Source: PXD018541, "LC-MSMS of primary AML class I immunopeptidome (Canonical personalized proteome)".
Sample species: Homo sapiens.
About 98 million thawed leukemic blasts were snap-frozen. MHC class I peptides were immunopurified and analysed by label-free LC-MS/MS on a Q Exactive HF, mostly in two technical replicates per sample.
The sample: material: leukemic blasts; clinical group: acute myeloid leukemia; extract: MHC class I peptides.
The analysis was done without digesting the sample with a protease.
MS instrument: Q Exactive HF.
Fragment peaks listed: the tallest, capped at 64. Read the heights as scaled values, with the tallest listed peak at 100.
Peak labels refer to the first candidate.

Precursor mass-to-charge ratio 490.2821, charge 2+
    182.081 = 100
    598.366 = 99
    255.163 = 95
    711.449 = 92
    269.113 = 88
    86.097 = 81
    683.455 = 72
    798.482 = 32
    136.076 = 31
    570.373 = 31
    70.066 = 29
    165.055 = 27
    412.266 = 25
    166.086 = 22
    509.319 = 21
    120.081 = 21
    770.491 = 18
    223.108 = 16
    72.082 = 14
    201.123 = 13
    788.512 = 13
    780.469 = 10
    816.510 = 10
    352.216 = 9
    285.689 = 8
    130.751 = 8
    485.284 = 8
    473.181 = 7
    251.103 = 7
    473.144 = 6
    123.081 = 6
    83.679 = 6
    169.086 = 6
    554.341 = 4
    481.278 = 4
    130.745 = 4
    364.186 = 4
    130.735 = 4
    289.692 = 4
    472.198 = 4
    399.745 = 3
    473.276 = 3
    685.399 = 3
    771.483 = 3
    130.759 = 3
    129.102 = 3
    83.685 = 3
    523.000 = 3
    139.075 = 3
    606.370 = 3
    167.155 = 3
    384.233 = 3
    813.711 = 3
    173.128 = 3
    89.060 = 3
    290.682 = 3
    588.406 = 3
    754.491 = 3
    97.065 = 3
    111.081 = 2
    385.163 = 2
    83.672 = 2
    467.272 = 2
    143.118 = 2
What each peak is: imm(L/I) = 86.10, imm(Y) = 136.08, internal LS-CO = 173.13, y1+ = 182.08, internal LS = 201.12, y2-H2O+ = 251.10, y2+ = 269.11, b6-H2O++ = 290.68, y3-H2O+ = 364.19, b4+ = 384.23, b8++ = 399.75, b5-H2O+ = 467.27, parent-H2O++ = 481.28, b5+ = 485.28, a6+ = 570.37, b6+ = 598.37, a7+ = 683.46, b7+ = 711.45, a8+ = 770.49, b8-H2O+ = 780.47, b8+ = 798.48
Top hit: GRLGTLLSY [confident]
Mods: none
Elemental formula: C44H74N12O13
Monoisotopic mass: 978.5498 Da
Explained intensity: 63%
Cleavages seen: 5 of 8